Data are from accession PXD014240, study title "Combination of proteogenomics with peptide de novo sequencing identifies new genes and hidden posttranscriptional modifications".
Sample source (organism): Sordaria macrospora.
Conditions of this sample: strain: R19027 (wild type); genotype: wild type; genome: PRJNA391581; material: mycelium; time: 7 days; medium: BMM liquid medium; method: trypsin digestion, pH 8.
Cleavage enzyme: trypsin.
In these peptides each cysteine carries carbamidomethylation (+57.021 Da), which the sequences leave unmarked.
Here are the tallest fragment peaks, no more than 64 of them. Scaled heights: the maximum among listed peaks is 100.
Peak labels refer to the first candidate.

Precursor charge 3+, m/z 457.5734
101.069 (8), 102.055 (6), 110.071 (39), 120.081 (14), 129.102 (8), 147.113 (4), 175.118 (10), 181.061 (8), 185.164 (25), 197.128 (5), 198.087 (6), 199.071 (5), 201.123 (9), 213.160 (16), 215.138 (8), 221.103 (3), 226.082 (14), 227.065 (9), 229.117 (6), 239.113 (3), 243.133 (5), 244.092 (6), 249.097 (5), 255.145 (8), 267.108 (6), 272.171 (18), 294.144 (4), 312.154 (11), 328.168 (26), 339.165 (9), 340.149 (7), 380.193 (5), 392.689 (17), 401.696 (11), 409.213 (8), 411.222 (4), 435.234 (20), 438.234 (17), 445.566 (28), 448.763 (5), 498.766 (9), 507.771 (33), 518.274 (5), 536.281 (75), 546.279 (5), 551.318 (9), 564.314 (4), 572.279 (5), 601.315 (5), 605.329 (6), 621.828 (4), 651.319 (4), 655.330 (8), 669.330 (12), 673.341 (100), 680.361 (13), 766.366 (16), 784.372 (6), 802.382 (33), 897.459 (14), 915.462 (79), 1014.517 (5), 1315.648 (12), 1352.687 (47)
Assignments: {"y1": 175.118, "y2": 272.171, "y3": 435.234, "y4": 536.281, "y5": 673.341, "y6": 802.382, "y6 2+": 401.696, "y7": 915.462, "y8 2+": 507.771, "y9 2+": 564.314, "y10 2+": 621.828, "b2": 244.092, "y2-NH3": 255.145, "y4-H2O": 518.274, "y5-H2O": 655.330, "y5-H2O 2+": 328.168, "y6-H2O": 784.372, "y6-H2O 2+": 392.689, "y7-H2O": 897.459, "y8-H2O 2+": 498.766, "b2-H2O": 226.082, "b2-NH3": 227.065, "b3-H2O": 339.165, "b3-NH3": 340.149, "b4-H2O": 438.234, "b5-H2O": 551.318, "b6-H2O": 680.361, "b7-H2O 2+": 409.213, "a1": 101.069, "int(IV-CO)": 185.164, "int(DI-CO)": 201.123, "int(IV)": 213.160, "int(LE-CO)": 215.138, "int(HT-H2O)": 221.103, "int(DI)": 229.117, "int(HT)": 239.113, "int(LE)": 243.133, "int(EH-H2O)": 249.097, "int(EH)": 267.108, "int(LEH)": 380.193, "imm. E": 102.055, "imm. H": 110.071}
Hits:
1. QDIVLEHTYPR, probability 99%
Modified residues: none | Error: -0.5 ppm | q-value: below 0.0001 | Order taken from the database: none